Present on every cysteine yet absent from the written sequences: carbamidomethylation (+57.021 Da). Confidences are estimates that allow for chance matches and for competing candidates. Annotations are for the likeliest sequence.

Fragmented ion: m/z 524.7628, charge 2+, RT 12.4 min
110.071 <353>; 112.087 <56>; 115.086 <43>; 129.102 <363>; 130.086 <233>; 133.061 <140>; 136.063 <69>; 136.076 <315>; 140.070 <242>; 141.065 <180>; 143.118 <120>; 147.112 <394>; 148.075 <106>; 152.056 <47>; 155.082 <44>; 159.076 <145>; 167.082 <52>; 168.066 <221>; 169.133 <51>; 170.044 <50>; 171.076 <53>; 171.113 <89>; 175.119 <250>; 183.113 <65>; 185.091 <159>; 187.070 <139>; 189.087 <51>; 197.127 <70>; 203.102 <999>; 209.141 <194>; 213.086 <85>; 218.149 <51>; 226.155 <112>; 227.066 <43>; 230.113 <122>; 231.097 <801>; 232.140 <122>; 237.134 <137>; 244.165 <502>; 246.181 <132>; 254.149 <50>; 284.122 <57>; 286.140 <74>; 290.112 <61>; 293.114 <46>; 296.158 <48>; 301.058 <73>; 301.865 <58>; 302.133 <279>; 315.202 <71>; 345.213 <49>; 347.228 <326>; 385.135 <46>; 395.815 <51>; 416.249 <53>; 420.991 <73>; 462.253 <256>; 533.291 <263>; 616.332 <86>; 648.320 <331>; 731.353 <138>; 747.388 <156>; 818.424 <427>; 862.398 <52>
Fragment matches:
129.102  y1-H2O
130.086  y1-NH3
143.118  internal AV-CO
147.112  y1
159.076  internal DA-CO
171.113  internal AV
187.070  internal DA
203.102  a2
213.086  b2-H2O
231.097  b2
246.181  y2
284.122  b3-H2O
286.140  internal AVD
302.133  b3
347.228  y3
462.253  y4
533.291  y5
648.320  y6
747.388  y7
818.424  y8
Candidates, best first:
1. TEAVDAN(+0.98)TVK (near certain, 99%)
Chemical formula: C43H73N11O19; Monoisotopic mass: 1047.5084 Da; Precursor mass error: +2.5 ppm; Explained intensity: 54%; Bonds covered: 8 of 9; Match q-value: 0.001

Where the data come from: Enzyme: trypsin. Acquisition details: instrument Q Exactive, fragmentation HCD.